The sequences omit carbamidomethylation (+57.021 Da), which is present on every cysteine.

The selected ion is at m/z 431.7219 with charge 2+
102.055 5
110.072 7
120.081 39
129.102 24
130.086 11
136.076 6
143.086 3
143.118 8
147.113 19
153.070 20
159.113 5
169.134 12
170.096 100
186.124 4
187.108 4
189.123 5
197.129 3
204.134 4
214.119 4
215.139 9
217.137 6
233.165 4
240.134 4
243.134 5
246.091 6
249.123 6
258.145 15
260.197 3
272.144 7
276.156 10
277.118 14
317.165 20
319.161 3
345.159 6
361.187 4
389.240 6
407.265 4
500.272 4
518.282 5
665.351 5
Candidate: LCAEEIK (secure)
Modified residues: only the fixed ones
Calculated mass: 861.4266 Da
Precursor error: +3.1 ppm
Share of listed intensity explained: 24%
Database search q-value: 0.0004
Taxon: Equus caballus
Measured neutral mass: 861.429 Da
Identified fragments: 102.055 (immonium E), 129.102 (y1-H2O+), 130.086 (y1-NH3+), 147.113 (y1+), 260.197 (y2+), 317.165 (a3+), 345.159 (b3+), 389.240 (y3+), 500.272 (y4-H2O+), 518.282 (y4+)

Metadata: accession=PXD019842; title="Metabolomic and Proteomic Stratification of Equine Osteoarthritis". Source species: Equus caballus. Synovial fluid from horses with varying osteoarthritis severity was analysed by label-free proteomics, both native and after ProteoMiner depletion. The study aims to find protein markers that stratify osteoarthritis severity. Sample conditions: material: synovial fluid; extract: ProteoMiner depleted. The digest was prepared with trypsin. The peptides were measured on Q Exactive.